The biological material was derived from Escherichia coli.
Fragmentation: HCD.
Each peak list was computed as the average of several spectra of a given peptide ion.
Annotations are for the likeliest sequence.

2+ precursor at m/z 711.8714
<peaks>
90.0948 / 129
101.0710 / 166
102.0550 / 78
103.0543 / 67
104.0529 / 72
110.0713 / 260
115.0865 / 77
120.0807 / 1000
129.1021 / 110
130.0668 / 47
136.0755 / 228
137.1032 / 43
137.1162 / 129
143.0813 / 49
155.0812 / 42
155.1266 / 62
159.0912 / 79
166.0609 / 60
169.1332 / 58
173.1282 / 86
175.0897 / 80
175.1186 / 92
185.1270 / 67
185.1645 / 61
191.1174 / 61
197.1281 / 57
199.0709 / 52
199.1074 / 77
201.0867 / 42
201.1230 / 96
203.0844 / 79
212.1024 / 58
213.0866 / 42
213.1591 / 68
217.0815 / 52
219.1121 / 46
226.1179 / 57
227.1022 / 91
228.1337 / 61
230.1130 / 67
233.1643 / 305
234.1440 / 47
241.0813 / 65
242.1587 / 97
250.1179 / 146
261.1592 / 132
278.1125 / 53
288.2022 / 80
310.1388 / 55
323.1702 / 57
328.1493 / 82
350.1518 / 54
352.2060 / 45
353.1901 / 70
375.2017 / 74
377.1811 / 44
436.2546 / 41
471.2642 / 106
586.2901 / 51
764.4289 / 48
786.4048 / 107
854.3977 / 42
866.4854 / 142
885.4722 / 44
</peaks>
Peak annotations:
y1 +K[Label:13C(6)15N(2)]	155.13
y2 +S	242.16
y4 +TQ	471.26
y5 +D	586.29
y7 +SL	786.40
y8 +V	885.47
b2 +FL	261.16
b3 +N	375.20
y1-H2O	137.12
y3-H2O	352.21
y3-NH3	353.19
a2	233.16
NYV internal	377.18
imm Q	101.07
imm F	120.08
imm Y	136.08
Peptide: FLNYVSLDTQSK[Label:13C(6)15N(2)] (0.99)
Elemental formula: C58[13C]6H99N13[15N]2O21
Theoretical neutral mass: 1421.7282 Da
Matched intensity: 43%
Protein match: Peptidase T (pepT, P29745)
Protein positions: 8-19